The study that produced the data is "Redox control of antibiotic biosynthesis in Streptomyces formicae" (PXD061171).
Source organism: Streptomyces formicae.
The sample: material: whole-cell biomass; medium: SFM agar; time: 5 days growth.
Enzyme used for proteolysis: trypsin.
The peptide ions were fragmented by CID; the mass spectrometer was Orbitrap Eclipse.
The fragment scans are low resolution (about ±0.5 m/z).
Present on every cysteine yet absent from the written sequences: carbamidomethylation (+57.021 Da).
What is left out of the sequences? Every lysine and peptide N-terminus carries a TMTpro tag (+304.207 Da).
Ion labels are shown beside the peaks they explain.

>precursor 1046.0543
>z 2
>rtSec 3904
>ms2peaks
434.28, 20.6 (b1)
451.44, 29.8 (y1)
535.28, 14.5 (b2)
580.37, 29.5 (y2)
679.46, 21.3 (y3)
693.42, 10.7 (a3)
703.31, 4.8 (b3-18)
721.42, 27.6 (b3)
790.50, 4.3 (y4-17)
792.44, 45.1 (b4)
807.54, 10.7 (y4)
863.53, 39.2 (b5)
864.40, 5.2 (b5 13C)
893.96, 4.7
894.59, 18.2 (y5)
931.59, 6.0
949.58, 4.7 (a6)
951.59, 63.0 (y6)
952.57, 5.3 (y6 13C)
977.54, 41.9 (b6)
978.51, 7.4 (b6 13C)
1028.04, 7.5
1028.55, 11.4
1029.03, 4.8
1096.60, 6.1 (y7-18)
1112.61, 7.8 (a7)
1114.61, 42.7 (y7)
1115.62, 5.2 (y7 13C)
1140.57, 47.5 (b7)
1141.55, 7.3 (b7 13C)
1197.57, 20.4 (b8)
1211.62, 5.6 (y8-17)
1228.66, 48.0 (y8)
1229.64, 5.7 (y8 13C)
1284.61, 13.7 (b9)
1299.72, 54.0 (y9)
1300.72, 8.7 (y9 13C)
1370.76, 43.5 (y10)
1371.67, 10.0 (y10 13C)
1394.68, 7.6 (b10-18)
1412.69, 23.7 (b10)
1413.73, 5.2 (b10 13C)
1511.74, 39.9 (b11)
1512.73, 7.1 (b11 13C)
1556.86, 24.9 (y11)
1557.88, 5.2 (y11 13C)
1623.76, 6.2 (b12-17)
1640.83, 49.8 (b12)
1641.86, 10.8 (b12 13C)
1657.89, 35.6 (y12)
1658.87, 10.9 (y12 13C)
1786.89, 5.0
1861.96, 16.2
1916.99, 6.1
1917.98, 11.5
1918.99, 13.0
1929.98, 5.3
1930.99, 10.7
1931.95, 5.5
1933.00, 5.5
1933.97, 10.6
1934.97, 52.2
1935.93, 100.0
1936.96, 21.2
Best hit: ETWAANYGSQVEK
P(correct): 0.99
Molecular formula: C81[13C]14H145N19[15N]4O29; Matched intensity: 76%; Backbone bonds with an ion: 12 of 12; Taxon: Streptomyces formicae; Observed mass: 2090.094 Da